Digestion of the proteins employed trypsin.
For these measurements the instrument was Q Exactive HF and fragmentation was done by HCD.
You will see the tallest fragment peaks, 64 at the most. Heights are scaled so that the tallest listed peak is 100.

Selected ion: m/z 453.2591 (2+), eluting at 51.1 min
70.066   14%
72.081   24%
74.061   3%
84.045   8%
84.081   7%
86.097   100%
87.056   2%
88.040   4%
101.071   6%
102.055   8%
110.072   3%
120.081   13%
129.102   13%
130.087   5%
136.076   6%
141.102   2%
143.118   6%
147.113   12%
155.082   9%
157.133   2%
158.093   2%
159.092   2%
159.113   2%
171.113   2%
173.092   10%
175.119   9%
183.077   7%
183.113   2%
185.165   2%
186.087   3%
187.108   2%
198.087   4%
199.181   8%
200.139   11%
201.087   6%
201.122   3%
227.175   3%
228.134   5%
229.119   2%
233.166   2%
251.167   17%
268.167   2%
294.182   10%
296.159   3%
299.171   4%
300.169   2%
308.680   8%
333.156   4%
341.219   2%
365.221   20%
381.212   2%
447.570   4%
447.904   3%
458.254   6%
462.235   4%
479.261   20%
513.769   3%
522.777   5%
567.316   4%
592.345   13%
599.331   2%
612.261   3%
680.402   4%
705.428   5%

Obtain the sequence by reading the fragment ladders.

The precursor at m/z 453.2591 with charge 2+ has a neutral mass of 904.504 Da.

y ladder, starting at 19.018 for water plus a proton, read from the C-terminus:
y1 147.113: +128.095 = K
y2 294.182: +147.069 = F
y3 365.221: +71.039 = A
y4 479.261: +114.040 = N
y5 592.345: +113.084 = L/I
y6 705.428: +113.083 = L/I
From the final y ion to the whole peptide (MH+): 200.08 = maybe A + E; order not shown

These steps get as far as <200.08>LLNAFK, leaving the gaps open. Any L could be I.

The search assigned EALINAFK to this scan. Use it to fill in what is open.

200.08 = EA (calculated 200.080)
Whole peptide: calculated 904.502 Da, measured 904.504.

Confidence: 99%
Assigned peaks: imm(L/I) 86.097, y3 365.221, y4 479.261, y5 592.345, y1-H2O 129.102, imm(F) 120.081, y1 147.113, internal-IN-CO 200.139, y2 294.182, a2 173.092, a1 102.055, internal-LI-CO 199.181, imm(E-H2O) 84.045, imm(K-NH3) 84.081, b2-H2O 183.077, b2 201.087, y1-NH3 130.087, internal-IN 228.134, y6 705.428, internal-INA 299.171, y4-NH3 462.235, internal-NAF 333.156, internal-NA 186.087, b3-H2O 296.159, internal-LI 227.175, internal-LIN 341.219, imm(N) 87.056, internal-NA-CO 158.093